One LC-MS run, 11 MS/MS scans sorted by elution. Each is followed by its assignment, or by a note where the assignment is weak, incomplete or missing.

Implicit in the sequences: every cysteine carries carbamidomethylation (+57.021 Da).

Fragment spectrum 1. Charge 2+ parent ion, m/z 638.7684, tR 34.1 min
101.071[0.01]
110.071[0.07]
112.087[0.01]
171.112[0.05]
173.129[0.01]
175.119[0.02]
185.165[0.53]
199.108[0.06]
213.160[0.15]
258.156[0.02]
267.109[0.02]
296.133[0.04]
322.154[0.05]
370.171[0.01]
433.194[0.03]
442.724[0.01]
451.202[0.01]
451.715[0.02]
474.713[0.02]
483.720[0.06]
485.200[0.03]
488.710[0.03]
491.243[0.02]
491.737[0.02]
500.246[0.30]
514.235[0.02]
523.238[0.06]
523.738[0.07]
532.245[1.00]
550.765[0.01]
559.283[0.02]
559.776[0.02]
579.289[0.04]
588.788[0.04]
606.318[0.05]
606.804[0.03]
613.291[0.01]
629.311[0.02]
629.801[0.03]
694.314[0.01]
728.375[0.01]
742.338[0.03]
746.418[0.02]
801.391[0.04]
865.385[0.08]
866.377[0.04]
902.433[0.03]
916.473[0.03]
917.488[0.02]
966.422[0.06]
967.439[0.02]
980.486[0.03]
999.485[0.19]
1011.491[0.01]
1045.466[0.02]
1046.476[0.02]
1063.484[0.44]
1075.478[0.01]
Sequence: not identified

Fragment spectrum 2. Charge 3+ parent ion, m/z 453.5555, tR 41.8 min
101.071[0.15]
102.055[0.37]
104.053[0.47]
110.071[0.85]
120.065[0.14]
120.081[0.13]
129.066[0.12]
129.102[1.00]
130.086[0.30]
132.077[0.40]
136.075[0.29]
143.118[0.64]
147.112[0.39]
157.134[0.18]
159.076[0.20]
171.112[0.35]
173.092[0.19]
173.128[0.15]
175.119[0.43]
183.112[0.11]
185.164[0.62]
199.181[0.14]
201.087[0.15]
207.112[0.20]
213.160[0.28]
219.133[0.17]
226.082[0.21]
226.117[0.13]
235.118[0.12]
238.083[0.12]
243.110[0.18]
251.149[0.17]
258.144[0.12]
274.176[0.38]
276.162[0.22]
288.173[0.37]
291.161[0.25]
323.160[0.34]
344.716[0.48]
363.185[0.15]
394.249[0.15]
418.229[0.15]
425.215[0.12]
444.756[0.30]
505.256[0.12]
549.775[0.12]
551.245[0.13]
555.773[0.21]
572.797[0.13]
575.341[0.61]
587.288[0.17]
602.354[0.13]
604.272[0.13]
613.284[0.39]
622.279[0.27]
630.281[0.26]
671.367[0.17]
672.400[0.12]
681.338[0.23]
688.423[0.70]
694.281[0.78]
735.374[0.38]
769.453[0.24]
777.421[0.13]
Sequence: no confident match

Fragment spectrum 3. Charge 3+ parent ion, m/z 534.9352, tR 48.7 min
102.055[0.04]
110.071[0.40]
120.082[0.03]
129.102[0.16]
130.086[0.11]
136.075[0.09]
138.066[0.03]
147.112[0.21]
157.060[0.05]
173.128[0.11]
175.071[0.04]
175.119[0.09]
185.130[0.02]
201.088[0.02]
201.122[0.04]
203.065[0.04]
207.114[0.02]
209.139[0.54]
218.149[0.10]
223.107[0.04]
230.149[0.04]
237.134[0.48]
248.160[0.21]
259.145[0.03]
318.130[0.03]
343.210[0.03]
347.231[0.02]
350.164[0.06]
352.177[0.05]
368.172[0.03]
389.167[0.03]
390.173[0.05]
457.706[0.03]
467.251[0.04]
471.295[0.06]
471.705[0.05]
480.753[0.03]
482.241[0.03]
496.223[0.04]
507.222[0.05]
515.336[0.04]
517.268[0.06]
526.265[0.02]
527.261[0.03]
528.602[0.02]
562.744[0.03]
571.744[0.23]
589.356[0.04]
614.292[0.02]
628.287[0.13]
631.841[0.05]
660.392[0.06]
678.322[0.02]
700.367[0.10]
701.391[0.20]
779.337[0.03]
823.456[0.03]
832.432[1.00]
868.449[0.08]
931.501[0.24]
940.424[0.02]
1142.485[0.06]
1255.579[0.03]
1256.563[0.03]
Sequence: SDHRPGEYAELVTK picked at isotope +1 (90%)
Peaks accounted for:
102.055 → Imm-E
110.071 → Imm-H
129.102 → y1-H2O
130.086 → y1-NH3
136.075 → Imm-Y
147.112 → y1
175.071 → a2
203.065 → b2
230.149 → y2-H2O
248.160 → y2
347.231 → y3
390.173 → b7++
467.251 → y12+++
471.705 → b8++
496.223 → b4
507.222 → b9++
528.602 → precursor-H2O+++
562.744 → b10-H2O++
571.744 → b10++
589.356 → y5
628.287 → b11++
631.841 → y11++
660.392 → y6
700.367 → y12++
779.337 → b7
823.456 → y7
1142.485 → b10
1255.579 → b11
Likely co-fragmented peptide: HVMGEVAGIR [z=2] - y1 175.119, b2 237.134, b3 368.172, y7 701.391, y8 832.432, y9 931.501

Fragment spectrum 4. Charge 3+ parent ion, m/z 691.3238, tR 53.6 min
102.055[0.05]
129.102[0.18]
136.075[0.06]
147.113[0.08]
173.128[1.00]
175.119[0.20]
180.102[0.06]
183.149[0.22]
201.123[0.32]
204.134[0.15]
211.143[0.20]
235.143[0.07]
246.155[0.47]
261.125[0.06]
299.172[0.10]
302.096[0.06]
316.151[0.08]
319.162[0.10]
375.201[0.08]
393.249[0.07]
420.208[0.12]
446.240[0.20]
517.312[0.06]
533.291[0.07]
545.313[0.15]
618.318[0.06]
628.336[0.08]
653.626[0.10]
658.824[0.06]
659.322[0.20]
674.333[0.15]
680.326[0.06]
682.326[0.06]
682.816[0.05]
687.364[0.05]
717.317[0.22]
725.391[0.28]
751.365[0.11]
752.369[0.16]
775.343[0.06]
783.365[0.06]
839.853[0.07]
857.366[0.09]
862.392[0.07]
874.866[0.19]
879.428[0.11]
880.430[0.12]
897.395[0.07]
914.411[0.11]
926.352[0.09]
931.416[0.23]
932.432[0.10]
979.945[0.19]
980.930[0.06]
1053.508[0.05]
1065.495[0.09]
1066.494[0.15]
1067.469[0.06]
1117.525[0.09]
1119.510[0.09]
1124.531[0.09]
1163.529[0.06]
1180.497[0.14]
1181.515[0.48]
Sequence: IPLAEDHRQDYCGVGDAR (90%)
Mass error: -2.2 ppm
Peaks accounted for:
102.055 → Imm-E
136.075 → Imm-Y
175.119 → y1
183.149 → a2
211.143 → b2
246.155 → y2
653.626 → y17+++
717.317 → y12++
874.866 → y15++
897.395 → y8
931.416 → y16++
979.945 → y17++
Likely co-fragmented peptide: SIDGEQAM(+15.99)LTDGK [z=2] - y1 147.113, b2 201.123, y2 204.134, b3 316.151, y3 319.162, y4 420.208, y5 533.291, y6 680.326, y7 751.365, y8 879.428

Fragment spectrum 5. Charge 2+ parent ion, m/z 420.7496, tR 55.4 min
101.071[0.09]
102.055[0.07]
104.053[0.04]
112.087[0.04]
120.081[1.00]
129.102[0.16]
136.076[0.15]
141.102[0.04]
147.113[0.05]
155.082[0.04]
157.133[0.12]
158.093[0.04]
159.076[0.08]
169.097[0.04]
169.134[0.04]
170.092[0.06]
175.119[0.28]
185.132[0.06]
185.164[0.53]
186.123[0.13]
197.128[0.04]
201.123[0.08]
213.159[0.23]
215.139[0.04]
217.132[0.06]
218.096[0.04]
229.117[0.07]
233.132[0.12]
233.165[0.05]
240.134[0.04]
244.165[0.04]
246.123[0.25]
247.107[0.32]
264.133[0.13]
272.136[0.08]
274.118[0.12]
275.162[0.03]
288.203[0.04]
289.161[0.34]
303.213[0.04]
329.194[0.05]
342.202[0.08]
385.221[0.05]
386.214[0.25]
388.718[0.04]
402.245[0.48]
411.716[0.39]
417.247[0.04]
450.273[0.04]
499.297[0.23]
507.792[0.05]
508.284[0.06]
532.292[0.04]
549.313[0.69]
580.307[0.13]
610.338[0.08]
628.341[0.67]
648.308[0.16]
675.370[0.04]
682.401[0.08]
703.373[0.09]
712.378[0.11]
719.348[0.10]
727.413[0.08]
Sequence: LVEIGPGR (95%)
Mass error: -2.2 ppm
Peaks accounted for:
102.055 → Imm-E
112.087 → Imm-R-NH3
158.093 → y1-NH3
175.119 → y1
185.164 → a2
213.159 → b2
329.194 → y3
342.202 → b3
386.214 → y4
499.297 → y5
628.341 → y6
727.413 → y7

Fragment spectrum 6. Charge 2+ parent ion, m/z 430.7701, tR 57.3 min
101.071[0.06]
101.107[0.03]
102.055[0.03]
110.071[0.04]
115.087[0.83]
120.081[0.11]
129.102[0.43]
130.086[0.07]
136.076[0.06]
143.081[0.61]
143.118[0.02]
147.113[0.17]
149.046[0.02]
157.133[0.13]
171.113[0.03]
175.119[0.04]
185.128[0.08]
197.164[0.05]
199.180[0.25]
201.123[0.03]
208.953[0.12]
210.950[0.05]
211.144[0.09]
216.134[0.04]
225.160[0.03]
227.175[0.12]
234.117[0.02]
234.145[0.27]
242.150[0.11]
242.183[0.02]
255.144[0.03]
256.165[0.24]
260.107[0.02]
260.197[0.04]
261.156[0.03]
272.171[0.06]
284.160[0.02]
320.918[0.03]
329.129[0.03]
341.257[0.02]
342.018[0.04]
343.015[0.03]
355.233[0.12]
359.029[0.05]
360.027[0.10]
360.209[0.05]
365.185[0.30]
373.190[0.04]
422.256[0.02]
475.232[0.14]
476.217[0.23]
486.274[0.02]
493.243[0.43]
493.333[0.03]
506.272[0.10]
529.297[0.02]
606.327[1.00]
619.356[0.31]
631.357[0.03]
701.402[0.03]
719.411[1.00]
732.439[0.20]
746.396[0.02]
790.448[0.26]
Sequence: KLLSFPR (85%)
Mass error: -2.7 ppm
Peaks accounted for:
101.107 → a1
120.081 → Imm-F
175.119 → y1
225.160 → b2-NH3
242.183 → b2
255.144 → y2-NH3
272.171 → y2
422.256 → precursor-NH3++
506.272 → y4
619.356 → y5
732.439 → y6

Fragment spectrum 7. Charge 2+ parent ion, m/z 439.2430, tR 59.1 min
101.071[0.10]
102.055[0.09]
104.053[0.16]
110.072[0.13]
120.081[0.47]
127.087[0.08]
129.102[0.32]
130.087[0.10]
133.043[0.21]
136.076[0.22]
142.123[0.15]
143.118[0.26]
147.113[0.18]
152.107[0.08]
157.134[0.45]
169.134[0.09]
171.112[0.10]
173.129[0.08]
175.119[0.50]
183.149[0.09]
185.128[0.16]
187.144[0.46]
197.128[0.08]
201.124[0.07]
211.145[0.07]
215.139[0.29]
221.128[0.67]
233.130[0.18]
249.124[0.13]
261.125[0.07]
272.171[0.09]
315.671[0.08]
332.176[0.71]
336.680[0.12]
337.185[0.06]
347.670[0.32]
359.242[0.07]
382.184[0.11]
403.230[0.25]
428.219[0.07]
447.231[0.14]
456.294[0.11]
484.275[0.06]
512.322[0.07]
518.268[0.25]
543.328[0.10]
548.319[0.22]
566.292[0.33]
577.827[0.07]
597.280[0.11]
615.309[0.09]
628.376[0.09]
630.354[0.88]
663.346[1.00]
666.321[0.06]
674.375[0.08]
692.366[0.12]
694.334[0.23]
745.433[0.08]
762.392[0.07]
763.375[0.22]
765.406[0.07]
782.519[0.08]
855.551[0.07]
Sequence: LTPYLDR (50%)
Peaks accounted for:
136.076 → Imm-Y
175.119 → y1
187.144 → a2
197.128 → b2-H2O
215.139 → b2
332.176 → y5++
403.230 → y3
566.292 → y4
663.346 → y5

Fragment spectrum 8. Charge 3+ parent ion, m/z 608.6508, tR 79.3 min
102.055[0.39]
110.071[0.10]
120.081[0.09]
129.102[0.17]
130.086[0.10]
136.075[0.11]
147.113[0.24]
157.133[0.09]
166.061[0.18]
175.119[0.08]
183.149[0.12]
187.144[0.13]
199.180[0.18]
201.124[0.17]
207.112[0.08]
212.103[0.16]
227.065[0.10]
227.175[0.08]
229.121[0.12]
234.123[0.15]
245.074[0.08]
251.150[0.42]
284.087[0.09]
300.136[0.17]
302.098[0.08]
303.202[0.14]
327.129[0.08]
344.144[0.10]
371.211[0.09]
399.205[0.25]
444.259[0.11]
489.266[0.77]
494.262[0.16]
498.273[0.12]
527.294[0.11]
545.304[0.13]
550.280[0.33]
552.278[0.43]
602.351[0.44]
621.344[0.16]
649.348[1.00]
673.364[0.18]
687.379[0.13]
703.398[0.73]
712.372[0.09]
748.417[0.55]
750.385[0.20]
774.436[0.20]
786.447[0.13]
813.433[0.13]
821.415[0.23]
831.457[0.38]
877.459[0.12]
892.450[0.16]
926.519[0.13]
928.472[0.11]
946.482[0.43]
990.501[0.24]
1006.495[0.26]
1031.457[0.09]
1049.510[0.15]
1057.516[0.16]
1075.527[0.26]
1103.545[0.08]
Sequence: IHPMAVVEDGATIGEGVK picked at isotope +1 (90%)
Peaks accounted for:
102.055 → Imm-E
110.071 → Imm-H
129.102 → y1-H2O
130.086 → y1-NH3
147.113 → y1
251.150 → b2
284.087 → int EDG-H2O
300.136 → int PMA
302.098 → int EDG
303.202 → y3
344.144 → int VED
399.205 → int PMAV
489.266 → y5
498.273 → int PMAVV
550.280 → b5
602.351 → y6
649.348 → b6
703.398 → y7
748.417 → b7
774.436 → y8
831.457 → y9
877.459 → b8
928.472 → y10-H2O
946.482 → y10
1049.510 → b10
1057.516 → y11-H2O
1075.527 → y11
Likely co-fragmented peptide: LLGM(+15.99)IQTPATR [z=2] - y1 175.119, b2 227.175, y4 444.259, y5 545.304, y6 673.364, y7 786.447, y9 990.501

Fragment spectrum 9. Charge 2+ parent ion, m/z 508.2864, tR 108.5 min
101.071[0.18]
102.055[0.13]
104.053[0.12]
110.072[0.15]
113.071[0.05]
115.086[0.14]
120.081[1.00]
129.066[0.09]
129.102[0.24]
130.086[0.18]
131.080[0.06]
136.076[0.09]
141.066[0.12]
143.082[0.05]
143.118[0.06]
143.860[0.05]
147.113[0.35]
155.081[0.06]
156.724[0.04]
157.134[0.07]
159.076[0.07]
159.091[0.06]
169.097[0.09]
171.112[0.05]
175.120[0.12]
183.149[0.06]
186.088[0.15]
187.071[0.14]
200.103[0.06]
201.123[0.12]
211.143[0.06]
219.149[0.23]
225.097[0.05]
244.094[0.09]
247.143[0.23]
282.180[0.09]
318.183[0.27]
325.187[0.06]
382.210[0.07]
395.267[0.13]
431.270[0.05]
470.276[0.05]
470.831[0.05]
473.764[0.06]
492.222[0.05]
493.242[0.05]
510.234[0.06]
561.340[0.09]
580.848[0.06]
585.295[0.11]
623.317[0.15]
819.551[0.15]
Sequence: unidentified

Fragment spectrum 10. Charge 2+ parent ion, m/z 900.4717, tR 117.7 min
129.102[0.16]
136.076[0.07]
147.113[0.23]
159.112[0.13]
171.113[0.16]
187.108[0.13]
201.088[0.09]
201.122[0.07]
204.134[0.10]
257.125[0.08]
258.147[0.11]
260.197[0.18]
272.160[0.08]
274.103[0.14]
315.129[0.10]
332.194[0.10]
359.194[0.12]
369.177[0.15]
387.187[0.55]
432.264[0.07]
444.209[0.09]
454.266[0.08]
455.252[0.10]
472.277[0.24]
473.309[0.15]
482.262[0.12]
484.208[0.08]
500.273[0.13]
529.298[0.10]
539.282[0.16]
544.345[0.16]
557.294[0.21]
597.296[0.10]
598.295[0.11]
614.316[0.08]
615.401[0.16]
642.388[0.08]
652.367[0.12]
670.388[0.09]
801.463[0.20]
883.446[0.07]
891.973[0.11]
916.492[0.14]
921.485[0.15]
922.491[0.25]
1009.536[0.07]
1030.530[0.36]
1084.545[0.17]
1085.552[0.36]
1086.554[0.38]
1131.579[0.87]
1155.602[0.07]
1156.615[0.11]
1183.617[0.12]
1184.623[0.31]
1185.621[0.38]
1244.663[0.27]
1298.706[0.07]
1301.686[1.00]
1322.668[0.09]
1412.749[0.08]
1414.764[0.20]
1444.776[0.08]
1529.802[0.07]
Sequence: unknown
Part of the spectrum fits: IGTDLGLTNDWAANVIK [z=2] - y1 147.113, b2 171.113, y2 260.197, b3 272.160, b4 387.187, y4 473.309, b5 500.273, y5 544.345, b6 557.294, y7 801.463, y8 916.492, y9 1030.530, y10 1131.579, y11 1244.663, y12 1301.686, y13 1414.764, y14 1529.802

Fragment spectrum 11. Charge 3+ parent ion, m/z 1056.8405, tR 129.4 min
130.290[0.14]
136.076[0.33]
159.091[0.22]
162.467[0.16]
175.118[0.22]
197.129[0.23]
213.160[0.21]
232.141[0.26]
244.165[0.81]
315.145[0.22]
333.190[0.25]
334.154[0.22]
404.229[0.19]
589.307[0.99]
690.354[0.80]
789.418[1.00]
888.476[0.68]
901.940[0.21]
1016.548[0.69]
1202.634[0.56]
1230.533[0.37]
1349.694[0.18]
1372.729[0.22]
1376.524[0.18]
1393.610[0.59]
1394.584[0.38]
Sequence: IEGEIQQMDADYPVTEFWQVVTGQATGR (90%)
Mass error: +4.0 ppm
Peaks accounted for:
136.076 → Imm-Y
159.091 → Imm-W
175.118 → y1
197.129 → int PV
232.141 → y2
315.145 → int WQ
333.190 → y3
334.154 → int FW
404.229 → y4
589.307 → y6
690.354 → y7
789.418 → y8
888.476 → y9
1016.548 → y10
1202.634 → y11
1230.533 → b11
1349.694 → y12
1393.610 → b12

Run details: Protease used: trypsin. MS2 spectra: HCD, acquired on Orbitrap Exploris 480.